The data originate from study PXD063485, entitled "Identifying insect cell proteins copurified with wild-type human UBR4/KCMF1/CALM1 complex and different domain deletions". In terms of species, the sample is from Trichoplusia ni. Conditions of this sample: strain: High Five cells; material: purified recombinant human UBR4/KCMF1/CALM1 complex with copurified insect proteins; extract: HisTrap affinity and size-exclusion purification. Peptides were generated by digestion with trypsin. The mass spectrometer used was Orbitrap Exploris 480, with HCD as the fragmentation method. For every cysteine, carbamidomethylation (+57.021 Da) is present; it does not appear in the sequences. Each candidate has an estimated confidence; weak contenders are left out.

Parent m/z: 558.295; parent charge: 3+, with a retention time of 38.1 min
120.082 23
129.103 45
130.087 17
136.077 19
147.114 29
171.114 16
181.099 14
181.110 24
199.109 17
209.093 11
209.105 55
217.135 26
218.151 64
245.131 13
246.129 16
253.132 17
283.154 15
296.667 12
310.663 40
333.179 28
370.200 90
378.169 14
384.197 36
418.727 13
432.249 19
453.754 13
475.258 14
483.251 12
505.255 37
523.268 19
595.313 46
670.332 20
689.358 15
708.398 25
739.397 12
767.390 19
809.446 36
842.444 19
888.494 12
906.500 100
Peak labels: y_1 147.114, y_2 218.151, y_3 333.179, y_4 432.249, y_5 595.313, y_6 708.398, y_7 809.446, y_8 906.500, y_8^2 453.754, b_2 209.105, b_5 523.268, b_6^2 310.663, b_7 767.390, b_7^2 384.197, b_9^2 483.251, y_1-18 129.103, y_1-17 130.087, y_8-18 888.494, b_5-18 505.255, b_5-18^2 253.132, a_2 181.110, a_7 739.397, internal PT-28 171.114, internal PT-18 181.099, internal PT 199.109, internal PF-28 217.135, internal PF 245.131, internal YVD 378.169, internal PTIY 475.258, internal PTIYVD 689.358, Imm-F 120.082, Imm-Y 136.077
Suggested sequence: HAGKEPFPTIYVDAK
Confidence: 0.99
Not ruled out: none found
Modifications: none
Molecular formula: C78H117N19O22
Protein's organism: Trichoplusia ni
Order not fixed by the main ion series: H1-A2, G3-E5